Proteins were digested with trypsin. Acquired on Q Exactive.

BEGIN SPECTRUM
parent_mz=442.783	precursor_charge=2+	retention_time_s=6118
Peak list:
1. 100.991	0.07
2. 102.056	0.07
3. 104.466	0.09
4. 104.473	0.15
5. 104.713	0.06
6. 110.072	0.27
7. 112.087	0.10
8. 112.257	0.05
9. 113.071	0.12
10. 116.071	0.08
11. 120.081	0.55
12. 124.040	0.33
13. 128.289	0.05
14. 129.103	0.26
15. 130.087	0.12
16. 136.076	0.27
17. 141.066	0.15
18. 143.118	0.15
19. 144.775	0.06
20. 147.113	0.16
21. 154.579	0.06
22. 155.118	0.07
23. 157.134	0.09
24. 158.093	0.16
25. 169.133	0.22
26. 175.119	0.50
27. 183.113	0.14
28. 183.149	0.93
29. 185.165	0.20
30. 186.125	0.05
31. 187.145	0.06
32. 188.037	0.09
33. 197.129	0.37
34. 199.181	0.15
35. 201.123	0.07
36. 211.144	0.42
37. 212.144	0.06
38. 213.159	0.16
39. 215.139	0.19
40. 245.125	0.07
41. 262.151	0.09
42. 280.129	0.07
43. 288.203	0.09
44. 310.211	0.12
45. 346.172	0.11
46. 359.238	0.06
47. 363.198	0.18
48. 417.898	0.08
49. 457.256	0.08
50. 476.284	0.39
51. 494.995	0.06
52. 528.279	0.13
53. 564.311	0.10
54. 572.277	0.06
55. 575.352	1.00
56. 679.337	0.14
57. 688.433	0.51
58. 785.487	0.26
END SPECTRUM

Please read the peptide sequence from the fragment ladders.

In neutral form, the 2+ precursor at m/z 442.783 has a mass of 883.551 Da.

Beginning at water plus a proton (19.018), read the y ions from the C-terminus:
y1 175.119: +156.101 = R
y2 262.151: +87.032 = S
y3 363.198: +101.047 = T
y4 476.284: +113.086 = L/I
y5 575.352: +99.068 = V
y6 688.433: +113.081 = L/I
y7 785.487: +97.054 = P
From the last y ion up to MH+: 99.07 = V

b ladder, read from the N-terminal end, beginning with a proton (1.007):
b2 197.129: +196.122 = a gap that may be P + V (this step gives no order)
b3 310.211: +113.082 = L/I

Match = VPIVLTSR, mass (calc.) = 883.549 Da. The ladders do not distinguish L from I.

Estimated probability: 99%
Fragment ions:
112.087 imm. R-NH3
158.093 y1-NH3
169.133 a2
175.119 y1
197.129 b2
245.125 y2-NH3
262.151 y2
310.211 b3
346.172 y3-NH3
363.198 y3
476.284 y4
575.352 y5
688.433 y6
785.487 y7